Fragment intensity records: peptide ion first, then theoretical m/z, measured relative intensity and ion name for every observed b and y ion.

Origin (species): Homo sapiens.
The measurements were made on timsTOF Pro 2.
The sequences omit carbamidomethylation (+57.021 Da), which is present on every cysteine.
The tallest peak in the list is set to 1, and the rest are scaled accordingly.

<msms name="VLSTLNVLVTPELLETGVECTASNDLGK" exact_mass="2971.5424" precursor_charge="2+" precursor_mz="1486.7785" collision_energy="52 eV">
<peak_mz>432.2453 514.3235 546.2882 633.3203 727.4349 939.5873 1040.6350 1094.4783 1250.5681 1492.8986</peak_mz>
<intensity>1.00 1.00 0.96 0.20 0.41 0.59 0.78 0.73 0.49 0.22</intensity>
<assignment>"y4" "b5" "y5" "y6" "b7" "b9" "b10" "y10" "y12" "b14"</assignment>
</msms>

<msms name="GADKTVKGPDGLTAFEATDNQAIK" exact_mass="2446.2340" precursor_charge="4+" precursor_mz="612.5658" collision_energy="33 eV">
<peak_mz>372.1878 495.2485 513.7643 570.3064 573.3355 620.8303 656.3488 688.3624 700.3988 757.4203 789.4101 797.3914 860.4472</peak_mz>
<intensity>0.24 0.27 0.83 0.48 0.46 0.44 1.00 0.31 0.14 0.26 0.31 0.12 0.13</intensity>
<assignment>"b4" "y9++" "b11++" "b12++" "y5" "b13++" "b14++" "y6" "b7" "b8" "y7" "y15++" "y8"</assignment>
</msms>

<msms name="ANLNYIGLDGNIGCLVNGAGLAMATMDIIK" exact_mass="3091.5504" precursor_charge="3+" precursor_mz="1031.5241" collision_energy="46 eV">
<peak_mz>497.2590 576.2776 619.3484 689.3617 720.3961 791.4332 922.4736 993.5107 1031.5156 1145.5586 1163.6163 1234.6534 1291.6748 1340.6790 1405.7178 1687.8472</peak_mz>
<intensity>0.69 0.37 0.29 0.77 0.34 0.69 0.31 0.69 1.00 0.34 0.60 0.40 0.86 0.83 0.31 0.29</intensity>
<assignment>"y9++" "b5" "y5" "b6" "y6" "y7" "y8" "y9" "b10" "b11" "y11" "y12" "y13" "y26++" "y14" "b16"</assignment>
</msms>

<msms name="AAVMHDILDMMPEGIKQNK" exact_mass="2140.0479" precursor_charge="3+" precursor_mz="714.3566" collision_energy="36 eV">
<peak_mz>389.2143 408.7323 457.2587 483.7393 517.3093 522.7789 625.2762 687.4148 738.3604 884.9396 913.5101 966.4713 1097.5118 1175.5912 1228.5522</peak_mz>
<intensity>0.60 0.39 0.73 1.00 0.37 0.74 0.19 0.14 0.14 0.91 0.74 0.69 0.77 0.76 0.16</intensity>
<assignment>"y3" "y7++" "y8++" "b9++" "y4" "y9++" "b6" "y6" "b7" "y15++" "y8" "b9" "b10" "y10" "b11"</assignment>
</msms>

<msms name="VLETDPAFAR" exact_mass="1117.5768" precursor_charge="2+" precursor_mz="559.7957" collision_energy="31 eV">
<peak_mz>342.2024 393.2245 464.2616 561.3143 676.3413 777.3890 906.4316 1019.5156</peak_mz>
<intensity>0.10 0.03 0.29 1.00 0.10 0.28 0.41 0.04</intensity>
<assignment>"b3" "y3" "y4" "y5" "y6" "y7" "y8" "y9"</assignment>
</msms>